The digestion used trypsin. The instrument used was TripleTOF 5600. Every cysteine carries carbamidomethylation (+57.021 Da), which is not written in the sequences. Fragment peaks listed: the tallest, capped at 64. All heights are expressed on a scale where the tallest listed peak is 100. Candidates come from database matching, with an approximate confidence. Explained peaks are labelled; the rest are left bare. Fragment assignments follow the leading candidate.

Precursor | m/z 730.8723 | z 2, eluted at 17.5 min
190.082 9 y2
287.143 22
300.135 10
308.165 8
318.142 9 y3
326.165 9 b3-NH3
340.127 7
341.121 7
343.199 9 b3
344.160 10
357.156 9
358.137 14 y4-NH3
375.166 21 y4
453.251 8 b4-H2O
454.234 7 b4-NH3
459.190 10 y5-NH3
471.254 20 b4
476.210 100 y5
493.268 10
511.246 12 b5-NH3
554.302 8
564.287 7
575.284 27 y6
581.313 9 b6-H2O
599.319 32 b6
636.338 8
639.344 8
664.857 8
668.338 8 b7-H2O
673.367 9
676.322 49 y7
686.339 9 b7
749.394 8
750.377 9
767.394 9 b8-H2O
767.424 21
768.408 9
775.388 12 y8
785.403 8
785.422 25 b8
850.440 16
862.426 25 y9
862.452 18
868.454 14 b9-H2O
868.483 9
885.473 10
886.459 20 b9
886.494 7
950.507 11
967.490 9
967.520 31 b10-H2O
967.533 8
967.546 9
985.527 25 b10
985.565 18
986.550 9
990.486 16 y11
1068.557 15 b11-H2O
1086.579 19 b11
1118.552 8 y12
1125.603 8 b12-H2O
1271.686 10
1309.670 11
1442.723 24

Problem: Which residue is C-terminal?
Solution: Asparagine [N].

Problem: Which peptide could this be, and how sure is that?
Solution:
#1 QTLQGASVTVTGQGN (99%)

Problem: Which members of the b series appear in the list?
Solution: b3, b4, b6, b7, b8, b9, b10 and b11.

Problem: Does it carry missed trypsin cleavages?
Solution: None were missed.

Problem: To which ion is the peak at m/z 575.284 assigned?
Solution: You are looking at y6 at m/z 575.284, which corresponds to the last 6 residues (VTGQGN), charge 1+.